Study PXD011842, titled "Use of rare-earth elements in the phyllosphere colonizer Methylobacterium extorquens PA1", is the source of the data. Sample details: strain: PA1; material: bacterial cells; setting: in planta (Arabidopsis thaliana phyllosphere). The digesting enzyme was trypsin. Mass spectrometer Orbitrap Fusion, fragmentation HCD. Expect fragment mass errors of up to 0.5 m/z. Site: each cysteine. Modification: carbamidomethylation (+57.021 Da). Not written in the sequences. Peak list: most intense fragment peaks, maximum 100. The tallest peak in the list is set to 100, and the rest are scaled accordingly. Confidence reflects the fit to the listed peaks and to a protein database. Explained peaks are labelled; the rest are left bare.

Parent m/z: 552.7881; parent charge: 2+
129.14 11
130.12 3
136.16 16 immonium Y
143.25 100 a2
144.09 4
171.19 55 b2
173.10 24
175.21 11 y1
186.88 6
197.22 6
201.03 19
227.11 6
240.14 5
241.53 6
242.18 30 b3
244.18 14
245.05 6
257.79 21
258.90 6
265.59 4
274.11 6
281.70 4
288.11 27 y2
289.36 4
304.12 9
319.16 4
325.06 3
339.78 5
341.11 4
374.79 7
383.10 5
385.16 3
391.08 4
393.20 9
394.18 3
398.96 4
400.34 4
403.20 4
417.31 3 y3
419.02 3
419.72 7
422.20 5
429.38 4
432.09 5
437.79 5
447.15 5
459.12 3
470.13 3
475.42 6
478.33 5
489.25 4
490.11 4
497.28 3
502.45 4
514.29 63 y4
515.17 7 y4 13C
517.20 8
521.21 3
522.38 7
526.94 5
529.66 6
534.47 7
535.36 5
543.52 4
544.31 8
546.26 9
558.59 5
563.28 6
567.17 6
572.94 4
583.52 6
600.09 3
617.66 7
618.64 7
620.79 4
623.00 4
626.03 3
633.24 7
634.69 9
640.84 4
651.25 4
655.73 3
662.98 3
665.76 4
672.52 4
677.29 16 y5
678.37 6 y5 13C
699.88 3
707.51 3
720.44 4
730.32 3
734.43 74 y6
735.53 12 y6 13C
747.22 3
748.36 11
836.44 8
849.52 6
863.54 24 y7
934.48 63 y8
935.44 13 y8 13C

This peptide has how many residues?
Its length is 10 residues.

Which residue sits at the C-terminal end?
The residue is arginine (R).

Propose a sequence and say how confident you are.
AVAEGYPEIR
Posterior probability: 99%

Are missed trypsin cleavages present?
Count: 0.